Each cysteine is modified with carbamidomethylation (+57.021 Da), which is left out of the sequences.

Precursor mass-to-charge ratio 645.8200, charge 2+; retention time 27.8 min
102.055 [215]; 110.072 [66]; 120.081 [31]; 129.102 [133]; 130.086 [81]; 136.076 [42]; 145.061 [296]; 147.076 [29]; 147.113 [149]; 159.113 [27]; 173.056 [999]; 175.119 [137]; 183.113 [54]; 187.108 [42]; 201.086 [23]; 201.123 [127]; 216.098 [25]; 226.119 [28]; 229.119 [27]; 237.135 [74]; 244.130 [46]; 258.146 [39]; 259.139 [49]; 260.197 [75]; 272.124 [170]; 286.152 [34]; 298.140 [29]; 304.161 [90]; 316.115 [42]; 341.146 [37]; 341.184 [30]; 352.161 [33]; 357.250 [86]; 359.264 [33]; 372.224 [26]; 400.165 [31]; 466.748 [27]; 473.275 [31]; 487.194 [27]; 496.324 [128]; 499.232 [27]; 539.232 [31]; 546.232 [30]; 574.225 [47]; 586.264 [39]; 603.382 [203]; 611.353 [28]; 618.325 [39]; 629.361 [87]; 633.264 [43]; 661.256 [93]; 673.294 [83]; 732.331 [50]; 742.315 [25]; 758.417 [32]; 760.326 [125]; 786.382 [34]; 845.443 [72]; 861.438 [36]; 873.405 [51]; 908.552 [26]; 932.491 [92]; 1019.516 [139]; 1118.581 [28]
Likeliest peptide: [Carbamyl]-EVSSSFDHVIK (confidence 0.99)
Calculated mass: 1289.6252 Da; Explained intensity: 61%; Source protein: Mitochondrial carrier homolog 2 (MTCH2, Q9Y6C9); Protein positions: 112-122; Organism: Homo sapiens
Peak labels:
  102.055 immonium E
  110.072 immonium H
  120.081 immonium F
  129.102 y1-H2O+
  130.086 y1-NH3+
  145.061 a1+
  147.113 y1+
  159.113 int(VS-CO)
  173.056 b1+
  187.108 int(VS)
  237.135 int(HV)
  244.130 a2+
  260.197 y2+
  272.124 b2+
  341.146 b3-H2O+
  352.161 int(DHV)
  359.264 y3+
  466.748 y8++
  487.194 int(SFDH)
  496.324 y4+
  499.232 int(FDHV)
  611.353 y5+
  758.417 y6+
  845.443 y7+
  932.491 y8+
  1019.516 y9+
  1118.581 y10+

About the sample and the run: The sample comes from Homo sapiens. Conditions of this sample: material: lung tissue; clinical group: lung squamous cell carcinoma tumor; method: label-free LC-MS/MS, Q Exactive, basic reversed-phase fractionation; fraction: bRPLC fraction 09. The sample was digested using trypsin. Precursor fragmentation: HCD.